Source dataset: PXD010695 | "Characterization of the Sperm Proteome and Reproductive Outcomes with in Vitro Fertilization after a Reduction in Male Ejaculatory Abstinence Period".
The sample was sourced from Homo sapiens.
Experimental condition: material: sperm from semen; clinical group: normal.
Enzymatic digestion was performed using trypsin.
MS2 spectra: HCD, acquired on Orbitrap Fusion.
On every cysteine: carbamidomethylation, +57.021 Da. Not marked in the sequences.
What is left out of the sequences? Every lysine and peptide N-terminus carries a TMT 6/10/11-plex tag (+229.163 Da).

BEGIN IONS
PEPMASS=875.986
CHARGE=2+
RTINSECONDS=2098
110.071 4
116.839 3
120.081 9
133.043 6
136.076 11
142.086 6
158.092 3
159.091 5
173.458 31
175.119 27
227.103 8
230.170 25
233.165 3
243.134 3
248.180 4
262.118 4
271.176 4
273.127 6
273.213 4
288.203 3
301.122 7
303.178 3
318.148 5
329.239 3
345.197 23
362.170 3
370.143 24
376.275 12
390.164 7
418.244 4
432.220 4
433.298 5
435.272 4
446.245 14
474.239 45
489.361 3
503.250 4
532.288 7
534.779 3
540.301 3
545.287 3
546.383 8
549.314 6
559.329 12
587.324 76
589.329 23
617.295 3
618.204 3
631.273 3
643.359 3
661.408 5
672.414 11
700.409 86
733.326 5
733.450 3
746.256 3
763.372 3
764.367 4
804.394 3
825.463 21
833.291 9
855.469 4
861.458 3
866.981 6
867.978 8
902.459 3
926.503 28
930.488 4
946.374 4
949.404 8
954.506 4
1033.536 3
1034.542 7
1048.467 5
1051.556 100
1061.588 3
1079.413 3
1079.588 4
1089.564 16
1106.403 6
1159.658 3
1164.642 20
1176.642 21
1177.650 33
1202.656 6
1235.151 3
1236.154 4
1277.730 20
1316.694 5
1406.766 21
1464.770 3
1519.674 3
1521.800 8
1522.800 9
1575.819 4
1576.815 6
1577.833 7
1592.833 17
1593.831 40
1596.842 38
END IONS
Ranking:
1. DELIPEYLNFIR: 99%
PTMs: only the fixed ones
Theoretical neutral mass: 1749.9504 Da
Share of listed intensity explained: 57%
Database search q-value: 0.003
Protein: Heat shock protein HSP 90-beta (HSP90AB1, P08238)
Taxon: Homo sapiens
Neutral mass: 1749.957 Da
Peptide ends: one end was not made by the enzyme
Annotation:
mz,ion
120.08,imm(F)
136.08,imm(Y)
158.09,y1-NH3
175.12,y1
227.10,int(PE)
230.17,tag ion
243.13,int(EL)
262.12,int(NF)
271.18,y2-NH3
288.20,y2
345.20,b1
390.16,int(PEY)
418.24,y3-NH3
435.27,y3
446.25,a2
474.24,b2
503.25,int(IPEY)
532.29,y4-NH3
549.31,y4
559.33,a3
587.32,b3
617.30,int(PEYLN)
672.41,a4
700.41,b4
764.37,int(PEYLNF)
825.46,y6
866.98,p-H2O^2
926.50,b6
954.51,y7
1051.56,y8
1089.56,b7
1164.64,y9
1202.66,b8
1277.73,y10
1316.69,b9
1406.77,y11